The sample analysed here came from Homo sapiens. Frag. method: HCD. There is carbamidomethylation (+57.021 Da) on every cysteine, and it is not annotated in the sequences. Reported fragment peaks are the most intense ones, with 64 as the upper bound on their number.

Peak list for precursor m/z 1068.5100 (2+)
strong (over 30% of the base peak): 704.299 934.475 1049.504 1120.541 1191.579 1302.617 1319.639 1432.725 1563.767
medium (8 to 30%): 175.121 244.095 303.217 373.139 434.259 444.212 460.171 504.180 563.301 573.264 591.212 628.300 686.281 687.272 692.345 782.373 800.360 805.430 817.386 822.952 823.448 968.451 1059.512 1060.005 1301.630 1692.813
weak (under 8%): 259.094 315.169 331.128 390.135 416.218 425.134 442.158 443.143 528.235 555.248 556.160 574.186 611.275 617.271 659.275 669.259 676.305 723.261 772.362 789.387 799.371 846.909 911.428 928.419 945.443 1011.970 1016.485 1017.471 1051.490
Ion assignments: 175.121 is y1; 303.217 is y2; 434.259 is y3; 563.301 is y4; 692.345 is y5; 805.430 is y6; 934.475 is y7; 1049.504 is y8; 1120.541 is y9; 1191.579 is y10; 1319.639 is y11; 1432.725 is y12; 1563.767 is y13; 1692.813 is y14; 846.909 is y14²⁺; 911.428 is y15²⁺; 968.451 is y16²⁺; 1011.970 is y17²⁺; 315.169 is b3; 444.212 is b4; 704.299 is b6; 817.386 is b7; 945.443 is b8; 1016.485 is b9; 1301.630 is y11-H2O; 1302.617 is y11-NH3; 555.248 is b5-H2O; 686.281 is b6-H2O; 687.272 is b6-NH3; 799.371 is b7-H2O; 800.360 is b7-NH3; 928.419 is b8-NH3; 416.218 is a4; 676.305 is a6; 789.387 is a7; 1059.512 is precursor-H2O²⁺; 1060.005 is precursor-NH3²⁺; 244.095 is int(NE); 259.094 is int(EE); 331.128 is int(SNE); 373.139 is int(NEE); 390.135 is int(EEM); 460.171 is int(SNEE); 504.180 is int(NEEM)
Top hit: LSNEEMIQAADELEEMKR - 99%
Modified residues: none
Explained intensity: 86%
Protein: Transcription elongation factor A protein-like 1 (TCEAL1, Q15170)
Residues: 122-139
Taxon: Homo sapiens
Neutral mass: 2135.005 Da
Residues the ladder does not order: none